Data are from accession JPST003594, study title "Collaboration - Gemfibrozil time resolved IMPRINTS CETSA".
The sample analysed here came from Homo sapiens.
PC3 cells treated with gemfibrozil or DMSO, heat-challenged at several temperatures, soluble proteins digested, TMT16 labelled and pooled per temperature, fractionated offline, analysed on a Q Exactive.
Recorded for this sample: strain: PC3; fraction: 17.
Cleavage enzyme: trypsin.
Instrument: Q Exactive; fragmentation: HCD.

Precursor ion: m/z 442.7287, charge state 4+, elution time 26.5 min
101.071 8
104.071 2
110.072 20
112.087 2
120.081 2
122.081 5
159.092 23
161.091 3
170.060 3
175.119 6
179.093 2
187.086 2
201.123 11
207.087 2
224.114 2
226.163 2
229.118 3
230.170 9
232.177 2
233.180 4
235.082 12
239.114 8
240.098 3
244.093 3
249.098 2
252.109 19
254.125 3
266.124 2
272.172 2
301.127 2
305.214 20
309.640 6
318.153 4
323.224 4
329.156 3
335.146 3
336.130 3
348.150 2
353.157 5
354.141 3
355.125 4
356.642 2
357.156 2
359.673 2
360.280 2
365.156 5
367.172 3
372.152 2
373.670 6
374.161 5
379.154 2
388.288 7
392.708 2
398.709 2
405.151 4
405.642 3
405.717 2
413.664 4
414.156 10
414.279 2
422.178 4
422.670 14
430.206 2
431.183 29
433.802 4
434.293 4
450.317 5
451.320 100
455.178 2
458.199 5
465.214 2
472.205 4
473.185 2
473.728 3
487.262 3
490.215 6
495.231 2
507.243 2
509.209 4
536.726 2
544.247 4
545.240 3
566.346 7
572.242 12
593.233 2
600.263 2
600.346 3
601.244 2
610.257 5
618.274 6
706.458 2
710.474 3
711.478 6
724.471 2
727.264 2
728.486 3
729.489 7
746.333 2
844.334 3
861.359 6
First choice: NHTHQQDIDDLK[TMTpro]
Reliability: 0.99
Formula: C68[13C]7H119N21[15N]2O26
Mass error: -0.9 ppm
Intensity explained: 60%
From protein: Protein max (MAX, P61244)
Organism: Homo sapiens
Precursor neutral mass: 1766.886 Da
Order not shown by the fragments: N1-H2, I8-D9, D10-L11
Annotated peaks:
101.071	immonium Q
110.072	immonium H
201.123	internal DI-28
224.114	a2
226.163	y1^2
229.118	internal DI
235.082	b2-17
239.114	internal HT
244.093	internal QD
252.109	b2
266.124	internal HQ
301.127	b5-17^2
305.214	whole tag
309.640	b5^2
335.146	b3-18
336.130	b3-17
353.157	b3
365.156	b6-17^2
367.172	internal THQ
372.152	internal QQD
373.670	b6^2
422.178	b7-18^2
422.670	b7-17^2
431.183	b7^2
434.293	y1-17
451.320	y1
472.205	b4-18
473.185	b4-17
490.215	b4
495.231	internal THQQ
509.209	internal HQQD
536.726	b9-17^2
545.240	b9^2
600.263	b5-18
601.244	b5-17
618.274	b5
746.333	b6
844.334	b7-17
861.359	b7